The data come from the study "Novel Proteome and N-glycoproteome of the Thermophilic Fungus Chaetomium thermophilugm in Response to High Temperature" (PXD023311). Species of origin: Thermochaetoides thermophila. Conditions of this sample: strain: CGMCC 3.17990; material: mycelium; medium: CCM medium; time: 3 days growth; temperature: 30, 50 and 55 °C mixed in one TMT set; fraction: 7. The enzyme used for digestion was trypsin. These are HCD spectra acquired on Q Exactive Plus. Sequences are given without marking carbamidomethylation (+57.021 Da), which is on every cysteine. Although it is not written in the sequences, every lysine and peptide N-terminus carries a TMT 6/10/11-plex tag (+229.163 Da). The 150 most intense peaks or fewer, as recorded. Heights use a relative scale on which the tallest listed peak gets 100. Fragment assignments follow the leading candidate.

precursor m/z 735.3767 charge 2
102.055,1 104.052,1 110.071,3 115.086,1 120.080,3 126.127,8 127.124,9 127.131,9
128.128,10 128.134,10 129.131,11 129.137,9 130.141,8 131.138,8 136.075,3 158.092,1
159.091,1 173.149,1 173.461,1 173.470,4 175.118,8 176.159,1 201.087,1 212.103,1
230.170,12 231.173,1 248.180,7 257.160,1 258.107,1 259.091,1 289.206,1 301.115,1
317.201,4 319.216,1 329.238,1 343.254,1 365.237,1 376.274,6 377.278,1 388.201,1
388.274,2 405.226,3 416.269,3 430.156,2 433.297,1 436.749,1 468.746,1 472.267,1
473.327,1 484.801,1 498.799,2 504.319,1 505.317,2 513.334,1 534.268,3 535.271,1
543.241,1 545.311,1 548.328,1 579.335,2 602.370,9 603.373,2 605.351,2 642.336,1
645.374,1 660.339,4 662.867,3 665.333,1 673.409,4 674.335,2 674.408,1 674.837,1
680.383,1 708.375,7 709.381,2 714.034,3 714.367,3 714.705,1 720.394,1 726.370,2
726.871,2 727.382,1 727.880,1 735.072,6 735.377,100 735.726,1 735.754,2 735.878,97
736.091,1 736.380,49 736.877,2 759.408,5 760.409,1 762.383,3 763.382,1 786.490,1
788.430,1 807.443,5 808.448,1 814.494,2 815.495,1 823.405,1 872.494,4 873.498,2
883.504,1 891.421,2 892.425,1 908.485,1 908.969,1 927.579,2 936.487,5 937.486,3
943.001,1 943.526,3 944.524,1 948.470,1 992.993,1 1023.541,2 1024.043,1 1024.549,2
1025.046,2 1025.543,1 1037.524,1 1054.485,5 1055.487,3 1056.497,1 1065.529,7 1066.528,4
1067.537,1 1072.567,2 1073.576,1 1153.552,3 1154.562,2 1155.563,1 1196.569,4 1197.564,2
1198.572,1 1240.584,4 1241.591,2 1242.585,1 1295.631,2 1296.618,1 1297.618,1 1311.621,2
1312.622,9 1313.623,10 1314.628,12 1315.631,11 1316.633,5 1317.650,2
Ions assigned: 735.377 precursor^2, 735.878 precursor^2 iso1, 736.380 precursor^2 iso2, 230.170 whole tag, 129.131 reporter, 128.134 reporter, 128.128 reporter, 127.131 reporter, 127.124 reporter, 129.137 reporter, 126.127 reporter, 131.138 reporter, 175.118 y1, 130.141 reporter, 1065.529 b7, 708.375 b4, 936.487 b6, 1054.485 y8, 807.443 b5, 317.201 b1, 1196.569 b8, 1066.528 b7 iso1, 1153.552 y9, 534.268 y4, 762.383 y6, 405.226 y3, 136.075 imm. Y, 1055.487 y8 iso1, 937.486 b6 iso1, 416.269 b2, 1197.564 b8 iso1, 709.381 b4 iso1, 726.370 precursor-18^2, 736.877 precursor^2 iso3, 726.871 precursor-18^2 iso1, 388.274 a2, 579.335 b3, 1154.562 y9 iso1, 891.421 y7, 1295.631 b9, 808.448 b5 iso1, 102.055 imm. E, 104.052 imm. M, 289.206 a1, 1067.537 b7 iso2, 257.160 y2-17, 231.173 whole tag iso1, 680.383 a4, 1056.497 y8 iso2, 388.201 y3-17, 763.382 y6 iso1, 1155.563 y9 iso2, 535.271 y4 iso1, 158.092 y1-17, 908.485 a6, 1198.572 b8 iso2, 892.425 y7 iso1
Candidates:
* SVYEVEEMVR (confidence 99%)
Calculated monoisotopic mass: 1468.7435 Da
Bonds covered: 9 of 9
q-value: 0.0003
From protein: Mitochondrial exoribonuclease II-like protein (CTHT_0059740, G0SEU5)
Location: 397-406
Organism: Chaetomium thermophilum
Observed mass: 1468.739 Da